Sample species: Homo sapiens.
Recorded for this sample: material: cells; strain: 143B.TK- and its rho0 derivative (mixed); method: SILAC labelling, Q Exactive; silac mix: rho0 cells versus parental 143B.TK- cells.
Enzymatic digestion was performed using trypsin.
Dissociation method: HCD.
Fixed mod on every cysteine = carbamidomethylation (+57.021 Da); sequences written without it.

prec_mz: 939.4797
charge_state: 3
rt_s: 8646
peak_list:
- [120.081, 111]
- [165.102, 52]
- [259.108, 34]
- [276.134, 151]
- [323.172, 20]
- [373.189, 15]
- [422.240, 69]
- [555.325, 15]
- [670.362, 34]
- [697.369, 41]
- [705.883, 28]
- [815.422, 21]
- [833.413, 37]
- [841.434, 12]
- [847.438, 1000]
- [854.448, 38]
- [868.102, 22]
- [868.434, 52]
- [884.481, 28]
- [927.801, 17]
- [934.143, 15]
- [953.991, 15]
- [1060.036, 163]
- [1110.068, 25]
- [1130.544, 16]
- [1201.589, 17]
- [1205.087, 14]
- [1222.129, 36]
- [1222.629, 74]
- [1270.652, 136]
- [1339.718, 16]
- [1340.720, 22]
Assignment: FQPPQVPDQAPAEAPTEKTEVSPVPR isolated at M+1, high, 90%
Modifications: none
Theoretical neutral mass: 2814.4188 Da
Explained intensity: 87%
Cleavages seen: 9 of 25
Species: Homo sapiens
Measured neutral mass: 2815.417 Da (M+1 peak)
Residues whose order the peaks leave open: F1-Q2, P4-V6, P7-D8, Q9-A10, P11-E13, P15-K18, T19-V21, S22-R26
Ions assigned:
immonium F 120.081
b2-NH3 259.108
b2 276.134
internal-QPP 323.172
b3 373.189
internal-PPQV 422.240
y5 555.325
y12++ 670.362
b6 697.369
y13++ 705.883
y24+++ 847.438
y16++ 854.448
y8 884.481
y18++ 953.991
y20++ 1060.036
y23++ 1222.129
y23++ 13C 1222.629
y24++ 1270.652
y12 1339.718
y12 13C 1340.720